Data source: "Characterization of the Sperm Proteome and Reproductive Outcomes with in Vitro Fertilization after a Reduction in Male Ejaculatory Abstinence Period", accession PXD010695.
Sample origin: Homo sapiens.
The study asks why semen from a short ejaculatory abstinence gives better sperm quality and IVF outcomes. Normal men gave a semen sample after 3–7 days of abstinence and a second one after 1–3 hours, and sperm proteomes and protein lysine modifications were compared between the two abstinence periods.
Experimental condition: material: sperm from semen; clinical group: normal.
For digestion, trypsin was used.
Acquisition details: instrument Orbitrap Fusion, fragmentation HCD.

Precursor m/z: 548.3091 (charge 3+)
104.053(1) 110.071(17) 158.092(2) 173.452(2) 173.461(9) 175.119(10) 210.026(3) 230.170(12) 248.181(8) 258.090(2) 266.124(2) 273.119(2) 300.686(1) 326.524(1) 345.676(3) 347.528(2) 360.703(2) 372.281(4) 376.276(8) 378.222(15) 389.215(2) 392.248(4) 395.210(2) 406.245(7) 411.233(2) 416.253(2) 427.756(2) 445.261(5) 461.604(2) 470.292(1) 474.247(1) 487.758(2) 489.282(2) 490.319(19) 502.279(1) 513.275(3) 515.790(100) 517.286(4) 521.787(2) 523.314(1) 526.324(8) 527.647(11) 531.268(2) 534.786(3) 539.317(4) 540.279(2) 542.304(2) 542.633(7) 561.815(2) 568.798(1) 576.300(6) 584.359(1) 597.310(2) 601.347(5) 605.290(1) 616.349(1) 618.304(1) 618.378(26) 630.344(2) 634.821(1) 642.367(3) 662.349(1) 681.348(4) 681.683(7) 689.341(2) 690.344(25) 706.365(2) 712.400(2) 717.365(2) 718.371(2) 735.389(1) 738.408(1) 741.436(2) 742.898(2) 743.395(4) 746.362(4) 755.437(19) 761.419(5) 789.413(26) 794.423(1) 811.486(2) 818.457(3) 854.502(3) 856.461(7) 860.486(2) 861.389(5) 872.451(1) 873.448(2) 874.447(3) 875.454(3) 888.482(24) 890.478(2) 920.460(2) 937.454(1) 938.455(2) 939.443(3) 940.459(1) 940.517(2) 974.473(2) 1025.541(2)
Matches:
#1 (tmt)-TNMNVVHQNK(tmt) (confidence 0.99)
PTMs: a TMT 6/10/11-plex tag on the N-terminus and a TMT 6/10/11-plex tag on K10
Elemental formula: C64[13C]8H121N19[15N]2O20S
Calculated mass: 1641.9027 Da
Precursor error: +1.7 ppm
Intensity explained: 42%
Cleavages seen: 8 of 9
Protein match: Aftiphilin (AFTPH, Q6ULP2)
Position in protein: 157-166
Order not fixed by the main ion series: T1-N2
Fragment ions: 104.05: M immonium | 110.07: H immonium | 230.17: cleaved tag | 376.28: y1 | 378.22: y4^2 | 427.76: y5^2 | 445.26: b2 | 490.32: y2 | 513.28: b7^2 | 542.30: precursor-18^3 | 542.63: precursor-17^3 | 576.30: b3 | 601.35: y3-17 | 618.38: y3 | 662.35: a4 | 690.34: b4 | 738.41: y4-17 | 755.44: y4 | 761.42: a5 | 789.41: b5 | 854.50: y5 | 860.49: a6 | 888.48: b6 | 1025.54: b7